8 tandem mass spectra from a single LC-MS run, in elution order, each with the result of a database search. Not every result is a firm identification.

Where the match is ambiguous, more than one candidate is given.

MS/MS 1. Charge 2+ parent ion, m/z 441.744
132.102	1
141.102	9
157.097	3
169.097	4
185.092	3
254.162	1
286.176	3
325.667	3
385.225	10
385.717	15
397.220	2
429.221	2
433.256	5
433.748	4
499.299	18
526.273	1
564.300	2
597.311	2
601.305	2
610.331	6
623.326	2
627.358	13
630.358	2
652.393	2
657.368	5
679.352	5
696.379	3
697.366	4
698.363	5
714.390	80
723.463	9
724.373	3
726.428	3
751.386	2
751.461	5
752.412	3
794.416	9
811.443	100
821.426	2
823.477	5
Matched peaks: y8 = 811.443, y7 = 714.390, y5 = 499.299, y6 = 627.358, y8-NH3 = 794.416, a2 = 141.102, y6-NH3 = 610.331, b2 = 169.097, y7-NH3 = 697.366, y3 = 286.176, int. PS = 185.092, int. PS-CO = 157.097, y7-H2O = 696.379, b8 = 751.386, int. PSQGRP = 623.326, int. SQGR = 429.221, y8-H2O^2 = 397.220, b6 = 597.311, y1 = 132.102, int. PSQGR = 526.273, int. RP = 254.162
Peptide candidates:
#1 APSQGRPGL [firm, 99%]

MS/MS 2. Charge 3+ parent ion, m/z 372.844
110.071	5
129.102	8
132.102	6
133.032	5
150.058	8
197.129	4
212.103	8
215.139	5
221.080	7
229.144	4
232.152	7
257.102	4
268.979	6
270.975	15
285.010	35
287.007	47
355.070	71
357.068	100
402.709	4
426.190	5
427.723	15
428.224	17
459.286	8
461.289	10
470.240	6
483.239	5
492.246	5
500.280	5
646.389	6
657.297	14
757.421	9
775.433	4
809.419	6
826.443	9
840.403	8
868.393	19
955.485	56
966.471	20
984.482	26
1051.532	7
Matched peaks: b7 = 868.393, b5 = 657.297, y1 = 150.058, a7 = 840.403, Imm-H = 110.071, b7-NH3^2 = 426.190
Peptide candidates:
#1 KEFDHPNVM [good, 90%]

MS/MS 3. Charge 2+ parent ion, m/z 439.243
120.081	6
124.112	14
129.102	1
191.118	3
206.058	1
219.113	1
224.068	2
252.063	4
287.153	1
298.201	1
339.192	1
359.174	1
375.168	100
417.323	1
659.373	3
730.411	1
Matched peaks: Imm-F = 120.081, y6 = 659.373, a2 = 191.118, b2 = 219.113, y7 = 730.411
Peptide candidates:
#1 FAAEAQKL [good, 90%]

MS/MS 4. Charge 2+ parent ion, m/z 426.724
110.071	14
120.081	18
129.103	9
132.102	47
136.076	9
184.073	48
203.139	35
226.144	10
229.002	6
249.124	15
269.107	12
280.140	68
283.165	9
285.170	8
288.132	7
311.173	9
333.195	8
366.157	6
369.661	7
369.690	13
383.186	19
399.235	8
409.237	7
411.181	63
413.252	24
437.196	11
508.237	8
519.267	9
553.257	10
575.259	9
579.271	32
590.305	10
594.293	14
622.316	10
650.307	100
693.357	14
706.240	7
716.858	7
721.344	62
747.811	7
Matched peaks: b7 = 650.307, b3 = 280.140, b4 = 411.181, b8 = 721.344, y1 = 132.102, y2 = 203.139, b6 = 579.271, a4 = 383.186, Imm-H = 110.071, int. HM = 269.107, int. AHMP = 437.196, a7 = 622.316, int. PAAA = 311.173, b5 = 508.237, int. HMP = 366.157
Peptide candidates:
#1 AAHMPAAAL [firm, 99%]

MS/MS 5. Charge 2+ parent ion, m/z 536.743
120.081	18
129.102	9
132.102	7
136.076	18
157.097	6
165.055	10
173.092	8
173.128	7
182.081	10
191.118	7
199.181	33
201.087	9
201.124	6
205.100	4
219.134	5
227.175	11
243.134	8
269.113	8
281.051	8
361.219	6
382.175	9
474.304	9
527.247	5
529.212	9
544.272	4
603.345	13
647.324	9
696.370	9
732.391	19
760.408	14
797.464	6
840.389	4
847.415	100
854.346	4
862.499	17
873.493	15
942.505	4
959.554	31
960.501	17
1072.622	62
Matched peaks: Imm-F = 120.081, Imm-Y = 136.076, b4 = 529.212, b3 = 382.175, y1 = 132.102, a2 = 191.118, y2-H2O = 201.124, y2 = 219.134, y5-NH3 = 527.247, b7 = 854.346, y5 = 544.272
Peptide candidates:
#1 FAYM[+15.9949]PNNSL [firm, 99%]

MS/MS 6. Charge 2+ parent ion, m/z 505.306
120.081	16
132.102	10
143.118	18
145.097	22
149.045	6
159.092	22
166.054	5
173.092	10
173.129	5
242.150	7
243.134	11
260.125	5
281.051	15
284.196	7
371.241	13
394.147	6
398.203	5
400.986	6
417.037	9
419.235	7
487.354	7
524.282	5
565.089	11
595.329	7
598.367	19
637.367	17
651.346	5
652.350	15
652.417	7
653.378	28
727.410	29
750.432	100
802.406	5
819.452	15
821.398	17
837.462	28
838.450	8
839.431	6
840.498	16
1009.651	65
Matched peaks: a2 = 145.097, b6 = 637.367, y2-NH3 = 243.134, y1 = 132.102, b2 = 173.092, y2-H2O = 242.150, b5 = 524.282
Peptide candidates:
#1 ATTLHLLQL [fair, 80%]
#2 SLHSVIIQL [speculative, 5%]
#3 another sequence or form [speculative, 15%]
Different peptides fit this precursor.
Apparently also in the isolation window: TASPFFRAL/2 at m/z 505.28, with b3 = 260.125, y5 = 653.378, y6 = 750.432, y7 = 837.462

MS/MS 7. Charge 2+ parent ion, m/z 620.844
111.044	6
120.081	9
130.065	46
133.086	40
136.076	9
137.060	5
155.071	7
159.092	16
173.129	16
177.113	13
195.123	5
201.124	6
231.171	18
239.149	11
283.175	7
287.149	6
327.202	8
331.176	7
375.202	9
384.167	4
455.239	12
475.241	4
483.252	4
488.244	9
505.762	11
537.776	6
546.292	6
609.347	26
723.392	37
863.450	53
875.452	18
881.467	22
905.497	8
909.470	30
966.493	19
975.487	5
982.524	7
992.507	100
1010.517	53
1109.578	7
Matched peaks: b8-H2O = 992.507, b8 = 1010.517, b6 = 723.392, b7 = 909.470, b5 = 609.347, y2 = 231.171, int. TV-CO = 173.129, Imm-W = 159.092, b7^2 = 455.239, b8^2 = 505.762, b9 = 1109.578, a8 = 982.524, b9-H2O^2 = 546.292, int. TV = 201.124
Peptide candidates:
#1 NPRQINWTVL [firm, 99%]

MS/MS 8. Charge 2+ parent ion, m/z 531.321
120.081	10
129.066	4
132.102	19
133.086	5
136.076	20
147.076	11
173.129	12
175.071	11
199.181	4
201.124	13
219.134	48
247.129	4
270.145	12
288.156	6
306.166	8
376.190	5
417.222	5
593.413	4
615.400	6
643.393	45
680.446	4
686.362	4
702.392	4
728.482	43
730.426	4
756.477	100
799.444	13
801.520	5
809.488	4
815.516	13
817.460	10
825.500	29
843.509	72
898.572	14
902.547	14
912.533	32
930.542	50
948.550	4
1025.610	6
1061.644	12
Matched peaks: b6 = 756.477, b7 = 843.509, b8 = 930.542, y2 = 219.134, b5 = 643.393, a6 = 728.482, b8-H2O = 912.533, b7-H2O = 825.500, Imm-Y = 136.076, y1 = 132.102, y8 = 898.572, a8 = 902.547, a7 = 815.516, y2-H2O = 201.124, int. SS = 175.071, int. SS-CO = 147.076, y3 = 306.166, a5 = 615.400, y3-H2O = 288.156, y7 = 801.520, b3 = 417.222, int. PRLLI = 593.413, int. PRLLIS = 680.446
Peptide candidates:
#1 YPRLLISSL [firm, 99%]

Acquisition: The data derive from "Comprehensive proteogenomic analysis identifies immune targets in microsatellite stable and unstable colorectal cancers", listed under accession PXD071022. The analysed material came from Homo sapiens. Experimental condition: material: primary tumor tissue (colon); clinical group: colorectal adenocarcinoma; extract: HLA class I peptides (W6/32 immunoprecipitation). No protease step here; the peptides were measured undigested. Spectrometer: Orbitrap Ascend.